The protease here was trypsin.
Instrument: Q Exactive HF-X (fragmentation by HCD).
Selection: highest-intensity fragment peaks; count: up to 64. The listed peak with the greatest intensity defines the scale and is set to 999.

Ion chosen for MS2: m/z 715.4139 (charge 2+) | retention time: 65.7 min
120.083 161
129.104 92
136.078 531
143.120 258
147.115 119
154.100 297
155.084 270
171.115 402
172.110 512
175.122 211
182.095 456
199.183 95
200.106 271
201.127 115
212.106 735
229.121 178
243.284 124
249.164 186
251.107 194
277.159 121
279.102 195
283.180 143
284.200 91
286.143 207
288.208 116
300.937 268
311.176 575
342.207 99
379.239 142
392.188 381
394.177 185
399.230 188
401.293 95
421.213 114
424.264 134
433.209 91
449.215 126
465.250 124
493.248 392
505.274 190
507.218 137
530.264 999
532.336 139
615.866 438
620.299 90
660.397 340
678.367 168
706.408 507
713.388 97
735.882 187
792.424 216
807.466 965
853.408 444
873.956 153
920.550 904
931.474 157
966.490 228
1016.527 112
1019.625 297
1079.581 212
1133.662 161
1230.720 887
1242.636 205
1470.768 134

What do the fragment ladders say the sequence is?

Precursor m/z = 715.4139, charge = 2+, neutral mass = 1428.813 Da.

y series, read from the C-terminus, beginning at water plus a proton (19.018):
y1 175.122: +156.104 = R
y2 288.208: +113.086 = L/I
y3 401.293: +113.085 = L/I
y4 532.336: +131.043 = M
y5 660.397: +128.061 = Q
y6 807.466: +147.069 = F
y7 920.550: +113.084 = L/I
y8 1019.625: +99.075 = V
y9 1133.662: +114.037 = N
y10 1230.720: +97.058 = P
The whole peptide (MH+) lies 199.10 above the last y ion, matching a gap (could be A + Q, in either order)

The steps fix (199.10 Da)PNVLFQMLLR, where a mass stands for residues that they leave open. L = Leu or Ile.

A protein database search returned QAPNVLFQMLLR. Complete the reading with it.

- QA: calculated 199.096, observed 199.10
Its calculated mass is 1428.791 Da, and the precursor gives 1428.813.

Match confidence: confident
Assigned peaks:
  175.12 y1
  288.21 y2
  401.29 y3
  532.34 y4
  660.40 y5
  807.47 y6
  920.55 y7
  1019.63 y8
  1133.66 y9
  1230.72 y10
  615.87 y10 2+
  200.11 b2
  182.10 b2-H2O
  394.18 b4-NH3
  493.25 b5-NH3
  172.11 a2
  706.41 precursor-H2O 2+
  212.11 int(PN)
  311.18 int(PNV)
  424.26 int(PNVL)
  120.08 imm F
Looks chimeric with: LGLDYLDLYLIHWPGNDK (3+), giving y1 147.12, b2 171.12, b3 284.20, b4 399.23, y4 433.21, y5 530.26, y7 853.41, y8 966.49, y9 1079.58, y12 1470.77